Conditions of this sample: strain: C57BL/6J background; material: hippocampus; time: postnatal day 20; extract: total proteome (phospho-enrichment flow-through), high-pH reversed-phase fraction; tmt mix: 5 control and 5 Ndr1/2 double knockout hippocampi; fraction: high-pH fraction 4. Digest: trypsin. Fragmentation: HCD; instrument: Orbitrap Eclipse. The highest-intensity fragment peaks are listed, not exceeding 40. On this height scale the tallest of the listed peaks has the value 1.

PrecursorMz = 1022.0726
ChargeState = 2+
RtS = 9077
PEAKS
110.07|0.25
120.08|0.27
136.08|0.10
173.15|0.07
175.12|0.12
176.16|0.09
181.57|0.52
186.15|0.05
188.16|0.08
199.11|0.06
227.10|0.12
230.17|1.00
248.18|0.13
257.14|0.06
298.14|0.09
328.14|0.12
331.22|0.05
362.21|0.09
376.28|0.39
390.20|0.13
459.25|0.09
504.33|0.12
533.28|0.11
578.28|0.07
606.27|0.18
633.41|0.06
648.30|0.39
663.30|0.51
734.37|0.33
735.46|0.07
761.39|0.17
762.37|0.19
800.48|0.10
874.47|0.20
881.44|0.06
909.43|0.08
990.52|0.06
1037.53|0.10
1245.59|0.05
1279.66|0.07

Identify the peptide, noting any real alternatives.
(+229.16)-TSDDLLYLEFLQK(+229.16), high, 99%

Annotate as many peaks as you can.
immonium F at 120.08, immonium Y at 136.08, cleaved tag at 230.17, b1 at 331.22, y1 at 376.28, LEF internal at 390.20, y2 at 504.33, b3 at 533.28, b4 at 648.30, b5 at 761.39, b6 at 874.47, b7 at 1037.53, b9 at 1279.66

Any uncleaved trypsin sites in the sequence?
It has none.

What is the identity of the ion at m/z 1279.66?
Peak at m/z 1279.66, assigned b9: the first 9 residues (TSDDLLYLE), charge 1+.

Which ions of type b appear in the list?
b1, b3, b4, b5, b6, b7 and b9.

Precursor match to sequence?
The error is -1.7 ppm, given a calculated m/z of 1022.0744.